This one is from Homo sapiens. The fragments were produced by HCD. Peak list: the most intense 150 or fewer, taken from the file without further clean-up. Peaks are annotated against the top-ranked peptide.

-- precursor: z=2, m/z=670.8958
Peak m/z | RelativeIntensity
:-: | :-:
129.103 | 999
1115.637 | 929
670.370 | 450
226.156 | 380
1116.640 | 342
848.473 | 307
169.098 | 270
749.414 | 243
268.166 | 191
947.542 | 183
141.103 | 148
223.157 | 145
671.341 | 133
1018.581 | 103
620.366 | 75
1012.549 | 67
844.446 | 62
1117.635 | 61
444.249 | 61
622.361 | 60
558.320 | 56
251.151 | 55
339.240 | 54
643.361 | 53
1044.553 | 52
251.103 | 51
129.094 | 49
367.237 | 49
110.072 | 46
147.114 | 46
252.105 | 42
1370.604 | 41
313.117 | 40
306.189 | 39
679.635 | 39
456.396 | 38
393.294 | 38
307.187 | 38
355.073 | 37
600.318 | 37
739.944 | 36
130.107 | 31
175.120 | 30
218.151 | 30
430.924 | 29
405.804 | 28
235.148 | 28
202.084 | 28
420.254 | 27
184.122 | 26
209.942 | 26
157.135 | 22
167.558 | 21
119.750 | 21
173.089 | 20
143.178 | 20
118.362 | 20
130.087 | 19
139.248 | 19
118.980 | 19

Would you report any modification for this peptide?
None to report.

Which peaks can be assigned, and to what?
129.10 -> y1-H2O | 130.09 -> y1-NH3 | 130.11 -> y1-H2O isotope | 141.10 -> internal PA-CO | 147.11 -> y1 | 169.10 -> internal PA | 218.15 -> y2 | 226.16 -> b2 | 268.17 -> internal PAV | 367.24 -> internal PAVV | 558.32 -> y11 2+ | 620.37 -> y6 | 622.36 -> y12 2+ | 749.41 -> y7 | 848.47 -> y8 | 947.54 -> y9 | 1018.58 -> y10 | 1115.64 -> y11 | 1116.64 -> y11 isotope | 1117.64 -> y11 2nd isotope

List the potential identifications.
PKPAVVETVTTAK
Chance of being right: 0.99

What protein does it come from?
Methionine--tRNA ligase, cytoplasmic (MARS1, P56192), residues 826 to 838.

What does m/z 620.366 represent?
m/z 620.366 = y6; the last 6 residues (TVTTAK), charge 1+.

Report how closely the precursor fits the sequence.
The m/z calculates to 670.8928, so the error is +4.4 ppm.

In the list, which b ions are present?
b2.